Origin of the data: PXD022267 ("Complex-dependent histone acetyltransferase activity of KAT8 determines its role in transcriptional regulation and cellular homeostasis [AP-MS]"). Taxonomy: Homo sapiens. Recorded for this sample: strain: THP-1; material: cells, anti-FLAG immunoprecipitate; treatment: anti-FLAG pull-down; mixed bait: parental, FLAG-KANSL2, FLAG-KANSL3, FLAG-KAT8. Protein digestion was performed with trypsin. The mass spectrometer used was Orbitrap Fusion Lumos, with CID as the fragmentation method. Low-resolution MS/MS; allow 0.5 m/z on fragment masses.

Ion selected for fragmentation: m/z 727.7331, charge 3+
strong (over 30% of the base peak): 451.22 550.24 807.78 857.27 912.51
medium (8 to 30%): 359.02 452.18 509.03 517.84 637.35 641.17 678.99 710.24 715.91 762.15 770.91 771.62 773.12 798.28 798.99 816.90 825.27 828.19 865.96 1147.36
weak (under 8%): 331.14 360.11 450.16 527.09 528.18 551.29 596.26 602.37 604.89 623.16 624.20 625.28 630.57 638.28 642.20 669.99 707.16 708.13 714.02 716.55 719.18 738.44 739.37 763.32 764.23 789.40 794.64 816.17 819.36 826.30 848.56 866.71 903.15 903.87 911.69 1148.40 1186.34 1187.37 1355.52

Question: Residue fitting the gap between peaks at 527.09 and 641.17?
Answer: Observed difference: 114.08. Matching residue: asparagine (N). Residue mass: 114.04.

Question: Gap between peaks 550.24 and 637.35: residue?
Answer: The peaks are 87.11 apart, matching serine (S) with residue mass 87.03.

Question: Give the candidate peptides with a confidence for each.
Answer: TSGLPANPSPGPAPQATSVK[TMTpro] (99%)

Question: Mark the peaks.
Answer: 359.02 [b4], 360.11 [b4+i], 451.22 [y1], 452.18 [y1+i], 517.84 [y7^2], 527.09 [b6], 528.18 [b6+i], 550.24 [y2], 551.29 [y2+i], 624.20 [b7-17], 625.28 [b7-17+i], 637.35 [y3], 638.28 [y3+i], 641.17 [b7], 642.20 [b7+i], 678.99 [y11^2], 710.24 [a8], 770.91 [y13^2], 773.12 [b17^2], 807.78 [b18-18^2], 816.90 [b18^2], 825.27 [b9], 826.30 [b9+i], 828.19 [y14^2], 857.27 [b19-18^2], 865.96 [b19^2], 1147.36 [b13], 1148.40 [b13+i], 1355.52 [b15-17]